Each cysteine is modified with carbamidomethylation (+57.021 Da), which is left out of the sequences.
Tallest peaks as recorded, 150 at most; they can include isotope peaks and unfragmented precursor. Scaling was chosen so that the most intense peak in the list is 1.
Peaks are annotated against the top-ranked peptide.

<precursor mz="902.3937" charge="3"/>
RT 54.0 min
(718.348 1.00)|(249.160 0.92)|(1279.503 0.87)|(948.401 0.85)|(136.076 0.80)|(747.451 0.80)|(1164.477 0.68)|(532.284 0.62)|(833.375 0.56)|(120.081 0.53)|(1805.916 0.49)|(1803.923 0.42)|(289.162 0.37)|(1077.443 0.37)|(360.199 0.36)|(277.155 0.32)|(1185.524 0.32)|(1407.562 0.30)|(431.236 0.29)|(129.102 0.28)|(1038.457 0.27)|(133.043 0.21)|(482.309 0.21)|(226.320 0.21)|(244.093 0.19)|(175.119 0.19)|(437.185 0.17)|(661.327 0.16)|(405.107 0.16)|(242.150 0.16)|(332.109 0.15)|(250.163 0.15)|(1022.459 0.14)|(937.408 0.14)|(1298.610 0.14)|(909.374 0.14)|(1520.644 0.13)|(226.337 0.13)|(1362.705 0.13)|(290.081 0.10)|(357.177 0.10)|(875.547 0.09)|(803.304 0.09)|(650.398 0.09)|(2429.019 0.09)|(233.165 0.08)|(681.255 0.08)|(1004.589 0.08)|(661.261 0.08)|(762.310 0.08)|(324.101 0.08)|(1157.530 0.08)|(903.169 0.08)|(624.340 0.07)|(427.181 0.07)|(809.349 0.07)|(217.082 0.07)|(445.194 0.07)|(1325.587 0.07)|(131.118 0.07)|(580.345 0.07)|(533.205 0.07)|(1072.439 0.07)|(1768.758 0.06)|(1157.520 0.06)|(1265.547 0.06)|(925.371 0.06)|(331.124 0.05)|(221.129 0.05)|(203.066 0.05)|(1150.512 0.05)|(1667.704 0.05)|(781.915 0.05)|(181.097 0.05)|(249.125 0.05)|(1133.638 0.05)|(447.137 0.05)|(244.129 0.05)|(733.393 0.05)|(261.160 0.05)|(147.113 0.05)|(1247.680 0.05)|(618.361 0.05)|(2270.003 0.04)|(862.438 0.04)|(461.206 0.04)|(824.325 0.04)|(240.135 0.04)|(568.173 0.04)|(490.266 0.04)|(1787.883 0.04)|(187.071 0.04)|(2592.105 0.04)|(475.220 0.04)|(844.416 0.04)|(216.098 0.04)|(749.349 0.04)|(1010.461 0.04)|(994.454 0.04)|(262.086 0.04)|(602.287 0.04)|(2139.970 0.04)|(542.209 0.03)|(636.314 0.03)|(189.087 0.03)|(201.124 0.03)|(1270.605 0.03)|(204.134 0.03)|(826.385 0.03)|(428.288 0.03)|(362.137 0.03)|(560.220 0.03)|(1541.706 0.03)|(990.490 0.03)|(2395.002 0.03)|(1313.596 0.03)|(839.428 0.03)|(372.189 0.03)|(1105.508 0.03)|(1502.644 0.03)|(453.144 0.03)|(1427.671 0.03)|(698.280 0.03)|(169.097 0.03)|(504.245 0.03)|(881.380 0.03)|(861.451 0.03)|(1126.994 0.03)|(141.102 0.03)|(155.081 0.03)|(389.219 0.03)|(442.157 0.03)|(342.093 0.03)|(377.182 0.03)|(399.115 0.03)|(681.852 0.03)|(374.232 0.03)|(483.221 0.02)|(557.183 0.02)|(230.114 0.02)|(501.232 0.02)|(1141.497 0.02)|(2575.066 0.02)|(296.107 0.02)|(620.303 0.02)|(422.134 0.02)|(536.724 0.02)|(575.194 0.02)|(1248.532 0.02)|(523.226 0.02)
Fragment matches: [(175.119, "y(1)"), (289.162, "y(3)"), (360.199, "y(4)"), (431.236, "y(5)"), (532.284, "y(6)"), (661.327, "y(7)"), (718.348, "y(8)"), (833.375, "y(9)"), (948.401, "y(10)"), (1077.443, "y(11)"), (1164.477, "y(12)"), (1279.503, "y(13)"), (1407.562, "y(14)"), (1520.644, "y(15)"), (1667.704, "y(16)"), (1768.758, "y(17)"), (2429.019, "y(22)"), (277.155, "b(2)"), (437.185, "b(3)"), (681.255, "b(5)"), (809.349, "b(6)"), (937.408, "b(7)"), (1038.457, "b(8)"), (1185.524, "b(9)"), (1298.610, "b(10)"), (1541.706, "b(12)"), (1502.644, "y(15)-H2O"), (2575.066, "y(23)-NH3"), (249.160, "a(2)"), (1010.461, "a(8)"), (1157.530, "a(9)"), (187.071, "int. GE"), (189.087, "int. SE-CO"), (203.066, "int. DS"), (216.098, "int. QD-CO"), (217.082, "int. SE"), (221.129, "int. TF-CO"), (230.114, "int. QT"), (233.165, "int. FL-CO"), (242.150, "int. LQ"), (244.093, "int. QD"), (244.129, "int. DK"), (249.125, "int. TF"), (261.160, "int. FL"), (262.086, "int. CE-CO"), (290.081, "int. CE"), (296.107, "int. YC-CO"), (324.101, "int. YC"), (331.124, "int. QDS"), (332.109, "int. DSE"), (357.177, "int. LQD"), (372.189, "int. DKQ"), (377.182, "int. QTF"), (389.219, "int. FLQ"), (405.107, "int. CED"), (447.137, "int. DSED"), (453.144, "int. YCE"), (490.266, "int. QTFL"), (501.232, "int. EDKQ"), (504.245, "int. FLQD"), (533.205, "int. CEDK"), (568.173, "int. YCED"), (120.081, "F immonium"), (133.043, "C(cam) immonium"), (136.076, "Y immonium"), (250.163, "a(2) iso1")]
Potential peptides:
1. IYCEDKQTFLQDSEDDGETAAGGR - 0.99
Modified residues: only the fixed ones | Elemental formula: C111H169N31O46S | Precursor mass error: +1.3 ppm | Bonds covered: 20 of 23 | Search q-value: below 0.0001 | Protein match: Protein IMPACT (Impact, Q5GFD9) | Location: 222-245 | Observed mass: 2704.159 Da | Order not fixed by the main ion series: I1-Y2, E4-D5

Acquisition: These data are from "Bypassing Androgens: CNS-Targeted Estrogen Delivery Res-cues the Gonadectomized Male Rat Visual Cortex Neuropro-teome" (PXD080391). Organism: Rattus norvegicus. Experimental condition: strain: Brown Norway; material: visual cortex; treatment: orchiectomy. Digested with trypsin. MS instrument: Orbitrap Exploris 480.